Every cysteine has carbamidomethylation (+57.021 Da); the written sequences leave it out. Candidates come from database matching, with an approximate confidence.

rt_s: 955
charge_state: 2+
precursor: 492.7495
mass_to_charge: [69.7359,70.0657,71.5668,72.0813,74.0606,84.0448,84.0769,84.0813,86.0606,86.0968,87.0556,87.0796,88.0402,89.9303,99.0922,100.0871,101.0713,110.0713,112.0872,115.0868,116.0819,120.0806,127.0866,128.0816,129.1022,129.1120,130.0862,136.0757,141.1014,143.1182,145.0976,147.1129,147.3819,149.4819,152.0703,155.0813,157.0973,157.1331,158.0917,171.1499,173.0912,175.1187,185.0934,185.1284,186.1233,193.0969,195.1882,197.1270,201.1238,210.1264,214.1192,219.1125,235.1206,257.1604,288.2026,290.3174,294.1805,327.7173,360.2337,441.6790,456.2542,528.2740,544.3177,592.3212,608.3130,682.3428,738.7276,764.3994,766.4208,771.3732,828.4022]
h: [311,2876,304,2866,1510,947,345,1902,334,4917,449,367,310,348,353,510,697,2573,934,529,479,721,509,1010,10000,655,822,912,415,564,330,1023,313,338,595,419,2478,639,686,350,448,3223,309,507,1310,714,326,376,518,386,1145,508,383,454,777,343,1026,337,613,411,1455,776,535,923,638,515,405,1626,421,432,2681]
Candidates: {"GVGYTM[+15.9949]GKR": "95%"}
PTMs: oxidation on M6; Molecular formula: C41H69N13O13S; Explained intensity: 48%; Cleavages seen: 5 of 8; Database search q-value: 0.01; Protein: Stage 0 sporulation protein A homolog (HMP0721_0554, E6MEX1); Protein positions: 196-204; Organism: Pseudoramibacter alactolyticus
Fragment matches:
72.08  imm(V)
74.06  imm(T)
84.08  imm(K-NH3)
112.09  imm(R-NH3)
129.10  a2
129.11  imm(R)
136.08  imm(Y)
157.10  b2
158.09  y1-NH3
175.12  y1
186.12  a3
214.12  b3
360.23  y3
544.32  y5-CH4SO
608.31  y5
764.40  y7-CH4SO
771.37  y6
828.40  y7

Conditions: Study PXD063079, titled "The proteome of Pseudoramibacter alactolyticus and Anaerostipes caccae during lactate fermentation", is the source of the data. The study covers Anaerostipes caccae and Pseudoramibacter alactolyticus. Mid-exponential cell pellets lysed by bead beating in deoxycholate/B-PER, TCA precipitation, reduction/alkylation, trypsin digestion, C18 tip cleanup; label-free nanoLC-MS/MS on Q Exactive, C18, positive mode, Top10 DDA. Experimental condition: material: cells; time: mid-exponential phase. Digested with trypsin. MS2 spectra: HCD, acquired on Q Exactive.